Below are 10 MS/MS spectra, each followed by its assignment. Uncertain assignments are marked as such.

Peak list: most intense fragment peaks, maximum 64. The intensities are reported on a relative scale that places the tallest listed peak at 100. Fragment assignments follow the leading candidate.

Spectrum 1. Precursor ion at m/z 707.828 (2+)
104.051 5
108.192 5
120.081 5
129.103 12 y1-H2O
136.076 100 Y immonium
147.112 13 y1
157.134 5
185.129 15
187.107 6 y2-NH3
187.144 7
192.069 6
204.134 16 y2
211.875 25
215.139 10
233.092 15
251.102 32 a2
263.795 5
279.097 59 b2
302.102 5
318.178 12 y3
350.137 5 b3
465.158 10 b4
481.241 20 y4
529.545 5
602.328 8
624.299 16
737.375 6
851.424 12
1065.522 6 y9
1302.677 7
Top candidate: YDADINLEYNGK
How sure: 99%
Could also be: nothing close

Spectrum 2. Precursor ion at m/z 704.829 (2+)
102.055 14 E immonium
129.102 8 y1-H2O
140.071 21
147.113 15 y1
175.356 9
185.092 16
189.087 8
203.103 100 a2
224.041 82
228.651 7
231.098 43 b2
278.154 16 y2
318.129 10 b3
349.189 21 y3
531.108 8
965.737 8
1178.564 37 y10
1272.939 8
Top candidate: TESEEEILEAMK
How sure: 90%
Could also be: nothing close

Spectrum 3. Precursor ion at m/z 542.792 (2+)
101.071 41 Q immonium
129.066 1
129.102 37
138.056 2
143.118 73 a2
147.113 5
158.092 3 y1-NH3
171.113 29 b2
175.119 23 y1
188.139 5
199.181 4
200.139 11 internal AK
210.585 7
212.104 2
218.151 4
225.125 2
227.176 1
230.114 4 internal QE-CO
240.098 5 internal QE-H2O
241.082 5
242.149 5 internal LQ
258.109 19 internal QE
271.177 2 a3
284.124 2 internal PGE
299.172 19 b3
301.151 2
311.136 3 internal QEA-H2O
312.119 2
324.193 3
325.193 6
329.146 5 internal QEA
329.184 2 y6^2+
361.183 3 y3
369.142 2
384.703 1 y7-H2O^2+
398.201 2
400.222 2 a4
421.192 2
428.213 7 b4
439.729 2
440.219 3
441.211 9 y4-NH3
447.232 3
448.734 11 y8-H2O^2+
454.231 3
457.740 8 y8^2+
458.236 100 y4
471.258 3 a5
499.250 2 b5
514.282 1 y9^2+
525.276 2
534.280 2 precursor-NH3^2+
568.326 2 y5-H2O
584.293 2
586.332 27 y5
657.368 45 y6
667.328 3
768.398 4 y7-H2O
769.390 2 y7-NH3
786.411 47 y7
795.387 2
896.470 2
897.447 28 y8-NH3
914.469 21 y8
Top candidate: GLQEAKPGER
How sure: 99%
Could also be: nothing close

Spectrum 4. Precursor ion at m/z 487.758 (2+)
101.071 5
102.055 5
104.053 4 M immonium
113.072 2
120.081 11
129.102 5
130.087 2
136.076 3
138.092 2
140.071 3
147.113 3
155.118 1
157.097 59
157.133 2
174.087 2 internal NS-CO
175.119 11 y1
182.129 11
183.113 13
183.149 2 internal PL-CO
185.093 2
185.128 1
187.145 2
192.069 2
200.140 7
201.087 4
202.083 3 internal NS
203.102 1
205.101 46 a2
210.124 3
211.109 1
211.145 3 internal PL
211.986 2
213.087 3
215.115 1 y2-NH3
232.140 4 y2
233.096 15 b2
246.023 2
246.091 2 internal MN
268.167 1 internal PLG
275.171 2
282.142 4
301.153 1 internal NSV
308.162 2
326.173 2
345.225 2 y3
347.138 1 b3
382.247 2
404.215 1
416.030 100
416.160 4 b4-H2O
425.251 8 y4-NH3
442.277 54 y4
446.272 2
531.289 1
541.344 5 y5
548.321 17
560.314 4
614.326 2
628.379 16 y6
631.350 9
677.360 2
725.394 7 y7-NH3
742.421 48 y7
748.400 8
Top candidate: TMNSVPLGR
How sure: 99%
Could also be: nothing close

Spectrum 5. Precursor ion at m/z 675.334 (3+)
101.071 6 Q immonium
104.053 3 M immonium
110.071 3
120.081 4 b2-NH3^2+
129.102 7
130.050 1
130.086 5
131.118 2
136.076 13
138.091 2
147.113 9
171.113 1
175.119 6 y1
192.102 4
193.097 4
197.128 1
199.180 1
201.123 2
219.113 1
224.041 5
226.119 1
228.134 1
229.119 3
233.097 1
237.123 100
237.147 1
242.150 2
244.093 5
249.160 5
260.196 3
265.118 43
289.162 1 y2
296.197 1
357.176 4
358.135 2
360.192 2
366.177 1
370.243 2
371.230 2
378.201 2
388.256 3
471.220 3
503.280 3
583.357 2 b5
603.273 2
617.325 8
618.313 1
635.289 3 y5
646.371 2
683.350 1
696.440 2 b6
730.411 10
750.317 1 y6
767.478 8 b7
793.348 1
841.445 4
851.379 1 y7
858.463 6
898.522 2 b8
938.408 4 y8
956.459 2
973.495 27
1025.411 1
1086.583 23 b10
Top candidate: VRDVILAMTSSTDSQMNR
How sure: 99%
Could also be: nothing close

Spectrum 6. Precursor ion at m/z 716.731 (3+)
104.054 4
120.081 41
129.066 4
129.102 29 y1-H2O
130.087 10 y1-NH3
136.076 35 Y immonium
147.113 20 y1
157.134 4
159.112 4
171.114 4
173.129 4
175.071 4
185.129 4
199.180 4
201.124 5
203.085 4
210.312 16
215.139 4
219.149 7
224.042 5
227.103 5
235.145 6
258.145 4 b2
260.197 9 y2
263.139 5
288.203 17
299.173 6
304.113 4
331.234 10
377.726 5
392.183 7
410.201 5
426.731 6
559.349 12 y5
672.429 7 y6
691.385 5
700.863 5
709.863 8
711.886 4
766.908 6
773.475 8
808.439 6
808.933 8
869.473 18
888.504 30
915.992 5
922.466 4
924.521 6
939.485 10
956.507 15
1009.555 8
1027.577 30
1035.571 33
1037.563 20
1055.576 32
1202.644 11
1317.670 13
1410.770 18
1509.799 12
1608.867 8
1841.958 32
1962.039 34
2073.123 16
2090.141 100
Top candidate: EKIEEEYQSLVKLIGELK
How sure: 90%
Could also be: nothing close

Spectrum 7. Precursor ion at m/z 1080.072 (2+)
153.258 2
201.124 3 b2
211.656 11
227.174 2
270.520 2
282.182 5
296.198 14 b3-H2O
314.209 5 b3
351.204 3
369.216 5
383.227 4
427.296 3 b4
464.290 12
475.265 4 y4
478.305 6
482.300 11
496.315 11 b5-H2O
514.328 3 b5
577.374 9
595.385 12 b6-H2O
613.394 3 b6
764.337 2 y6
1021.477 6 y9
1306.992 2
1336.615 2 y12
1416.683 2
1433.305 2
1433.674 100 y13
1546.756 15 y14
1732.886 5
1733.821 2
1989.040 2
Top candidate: VTIISVIPSIDTGVC[+71.0371]DAQTR
How sure: 90%
Could also be: nothing close

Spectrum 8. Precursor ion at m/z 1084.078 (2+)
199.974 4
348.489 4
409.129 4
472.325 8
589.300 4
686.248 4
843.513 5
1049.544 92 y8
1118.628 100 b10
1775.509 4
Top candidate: ILYQVMSLVAELERDM(ox)IK
How sure: 35%
Could also be: ILYQVM(ox)SLVAELERDMIK, 25%; other, 40%
The peaks do not settle the modification site.

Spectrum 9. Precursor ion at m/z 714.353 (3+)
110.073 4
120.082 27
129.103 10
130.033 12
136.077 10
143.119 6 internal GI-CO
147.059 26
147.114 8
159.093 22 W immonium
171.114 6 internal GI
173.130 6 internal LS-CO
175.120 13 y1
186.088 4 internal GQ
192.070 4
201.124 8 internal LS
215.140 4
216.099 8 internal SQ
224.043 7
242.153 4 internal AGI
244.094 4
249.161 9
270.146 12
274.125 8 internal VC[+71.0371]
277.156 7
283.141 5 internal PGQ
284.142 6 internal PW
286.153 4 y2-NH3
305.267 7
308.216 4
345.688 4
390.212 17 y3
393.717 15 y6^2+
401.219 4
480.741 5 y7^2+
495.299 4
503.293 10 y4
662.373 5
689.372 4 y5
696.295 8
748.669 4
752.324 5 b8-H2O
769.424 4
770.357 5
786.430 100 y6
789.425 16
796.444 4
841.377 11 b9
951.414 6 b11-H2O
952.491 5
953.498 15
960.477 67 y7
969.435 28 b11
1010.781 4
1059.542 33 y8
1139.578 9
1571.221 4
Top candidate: EPGQATDAAAGIVC[+71.0371]PWLSQR
How sure: 90%
Could also be: nothing close

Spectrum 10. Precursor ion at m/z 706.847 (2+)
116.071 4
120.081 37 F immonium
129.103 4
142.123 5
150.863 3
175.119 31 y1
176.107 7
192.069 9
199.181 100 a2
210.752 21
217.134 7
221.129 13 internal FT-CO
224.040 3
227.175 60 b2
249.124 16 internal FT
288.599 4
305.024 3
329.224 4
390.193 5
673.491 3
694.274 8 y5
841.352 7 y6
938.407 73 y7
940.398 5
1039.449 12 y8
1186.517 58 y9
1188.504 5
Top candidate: IIFTPFC[+71.0371]TEDR
How sure: 90%
Could also be: nothing close

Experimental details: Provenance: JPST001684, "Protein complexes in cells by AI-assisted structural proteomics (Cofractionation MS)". organism=Bacillus subtilis subsp. subtilis str. 168. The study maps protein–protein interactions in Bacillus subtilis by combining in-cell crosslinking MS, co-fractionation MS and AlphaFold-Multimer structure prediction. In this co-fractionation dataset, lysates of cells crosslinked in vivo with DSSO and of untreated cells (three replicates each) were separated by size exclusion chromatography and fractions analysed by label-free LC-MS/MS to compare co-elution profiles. Proteins were subjected to digestion with trypsin. The mass spectrometer was Q Exactive.